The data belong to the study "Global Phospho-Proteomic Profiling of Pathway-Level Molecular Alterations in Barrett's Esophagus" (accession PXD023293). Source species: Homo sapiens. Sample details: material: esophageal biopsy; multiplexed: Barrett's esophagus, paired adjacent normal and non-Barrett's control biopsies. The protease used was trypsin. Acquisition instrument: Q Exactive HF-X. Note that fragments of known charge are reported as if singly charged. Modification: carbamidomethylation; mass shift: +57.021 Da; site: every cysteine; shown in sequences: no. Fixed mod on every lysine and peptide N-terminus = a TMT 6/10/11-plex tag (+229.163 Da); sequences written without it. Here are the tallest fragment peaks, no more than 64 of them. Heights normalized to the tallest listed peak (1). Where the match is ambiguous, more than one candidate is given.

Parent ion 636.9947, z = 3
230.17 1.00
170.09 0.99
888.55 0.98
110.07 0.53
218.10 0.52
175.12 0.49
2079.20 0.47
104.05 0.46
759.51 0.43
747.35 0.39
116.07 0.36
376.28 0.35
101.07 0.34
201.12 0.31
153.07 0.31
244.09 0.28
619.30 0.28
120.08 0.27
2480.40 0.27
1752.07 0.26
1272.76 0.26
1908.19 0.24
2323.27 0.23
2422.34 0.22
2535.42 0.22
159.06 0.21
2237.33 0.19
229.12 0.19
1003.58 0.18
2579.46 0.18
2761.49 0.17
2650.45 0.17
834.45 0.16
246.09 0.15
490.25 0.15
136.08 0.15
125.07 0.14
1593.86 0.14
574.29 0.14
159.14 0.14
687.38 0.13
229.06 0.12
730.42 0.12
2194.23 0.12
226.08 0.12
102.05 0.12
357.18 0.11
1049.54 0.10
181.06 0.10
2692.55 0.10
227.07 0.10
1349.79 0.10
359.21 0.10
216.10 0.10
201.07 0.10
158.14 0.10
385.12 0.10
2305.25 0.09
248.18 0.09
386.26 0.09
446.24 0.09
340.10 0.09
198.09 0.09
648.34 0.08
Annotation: 230.17 [tag ion], 175.12 [y1], 104.05 [immonium M], 747.35 [b4], 101.07 [immonium Q], 619.30 [b3], 120.08 [immonium F], 834.45 [y7], 490.25 [b2], 574.29 [y5], 687.38 [y6], 102.05 [immonium E], 1049.54 [y9], 359.21 [b1], 446.24 [y4]
Peptide: Q(+0.98)MEQISQFLQAAER
P(correct): 99%
Other contenders: nothing close
Modified residues: deamidation on Q1
Calculated monoisotopic mass: 1907.9614 Da
Error: +0.5 ppm
Organism: Homo sapiens
Precursor neutral mass: 1907.962 Da
Order not shown by the fragments: S6-Q7, A11-E13